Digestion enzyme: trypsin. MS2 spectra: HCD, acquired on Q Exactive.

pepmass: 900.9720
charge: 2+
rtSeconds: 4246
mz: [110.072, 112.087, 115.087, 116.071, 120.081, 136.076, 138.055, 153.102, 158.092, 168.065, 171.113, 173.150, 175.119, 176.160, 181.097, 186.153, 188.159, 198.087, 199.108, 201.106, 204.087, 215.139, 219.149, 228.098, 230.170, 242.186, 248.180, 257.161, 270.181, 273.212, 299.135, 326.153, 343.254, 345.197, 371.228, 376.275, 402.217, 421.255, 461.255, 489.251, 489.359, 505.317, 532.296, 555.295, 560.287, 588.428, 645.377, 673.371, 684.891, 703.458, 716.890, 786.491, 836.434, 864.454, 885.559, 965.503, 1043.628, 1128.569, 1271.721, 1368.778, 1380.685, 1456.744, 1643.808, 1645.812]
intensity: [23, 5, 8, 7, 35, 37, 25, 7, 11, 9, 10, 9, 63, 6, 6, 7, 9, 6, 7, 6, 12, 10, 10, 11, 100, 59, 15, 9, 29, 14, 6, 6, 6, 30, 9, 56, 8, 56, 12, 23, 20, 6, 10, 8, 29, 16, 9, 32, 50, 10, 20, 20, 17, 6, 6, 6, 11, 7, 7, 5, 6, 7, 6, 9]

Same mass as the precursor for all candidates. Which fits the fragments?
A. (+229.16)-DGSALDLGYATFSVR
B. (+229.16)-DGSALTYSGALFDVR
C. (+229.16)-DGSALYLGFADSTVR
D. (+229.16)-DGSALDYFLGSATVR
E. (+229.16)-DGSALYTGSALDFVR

(+229.16)-DGSALYTGSALDFVR, labeled E.

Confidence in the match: 0.99
Marked peaks:
m/z 230.170: whole tag
m/z 175.119: y1+
m/z 421.255: y3+
m/z 136.076: imm(Y)
m/z 120.081: imm(F)
m/z 673.371: b5+
m/z 345.197: b1+
m/z 560.287: b4+
m/z 489.251: b3+
m/z 836.434: b6+
m/z 461.255: a3+
m/z 158.092: y1-NH3+
m/z 532.296: a4+
m/z 645.377: a5+
m/z 257.161: y2-NH3+
m/z 402.217: b2+
m/z 1456.744: y14+
m/z 1128.569: y10+
m/z 864.454: y8+
m/z 965.503: y9+
m/z 1380.685: b12+
m/z 112.087: imm(R-NH3)